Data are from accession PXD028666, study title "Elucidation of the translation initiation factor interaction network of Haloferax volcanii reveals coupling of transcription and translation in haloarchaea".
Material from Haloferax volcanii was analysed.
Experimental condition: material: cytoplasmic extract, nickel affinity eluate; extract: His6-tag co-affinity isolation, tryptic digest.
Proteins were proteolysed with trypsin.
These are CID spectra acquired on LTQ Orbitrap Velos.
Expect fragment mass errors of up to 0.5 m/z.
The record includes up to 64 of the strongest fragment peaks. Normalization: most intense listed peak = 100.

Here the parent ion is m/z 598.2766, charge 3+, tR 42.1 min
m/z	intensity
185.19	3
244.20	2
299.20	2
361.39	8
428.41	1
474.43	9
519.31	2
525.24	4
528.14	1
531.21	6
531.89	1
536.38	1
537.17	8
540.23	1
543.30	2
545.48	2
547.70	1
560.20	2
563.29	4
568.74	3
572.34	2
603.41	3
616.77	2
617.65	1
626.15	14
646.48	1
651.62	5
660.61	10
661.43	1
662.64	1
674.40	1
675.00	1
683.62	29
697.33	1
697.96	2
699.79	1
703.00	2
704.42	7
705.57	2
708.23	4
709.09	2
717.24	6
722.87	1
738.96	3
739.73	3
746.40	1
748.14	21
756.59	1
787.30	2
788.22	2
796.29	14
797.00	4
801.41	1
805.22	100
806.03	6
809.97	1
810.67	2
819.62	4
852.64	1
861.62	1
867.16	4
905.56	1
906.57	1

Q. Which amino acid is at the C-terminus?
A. R = arginine.

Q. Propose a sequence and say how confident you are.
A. ALNEDGRMSDTELGER (very high)

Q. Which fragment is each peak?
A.
mz,ion
185.19,b2
361.39,y3
474.43,y4
603.41,y5
626.15,y11(2+)
660.61,b12(2+)
683.62,y12(2+)
704.42,y6
705.57,y6 13C
748.14,y13(2+)
796.29,y14-H2O(2+) or y14-NH3(2+)
805.22,y14(2+)
819.62,y7

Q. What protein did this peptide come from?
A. Lrp/AsnC family transcriptional regulator (JK351_17830, A0A8T5C575), residues 35 to 50.

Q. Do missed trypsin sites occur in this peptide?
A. The missed-cleavage count is 1, with no cut after R7.

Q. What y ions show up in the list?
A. y3, y4, y5, y6, y7, y11, y12, y13 and y14.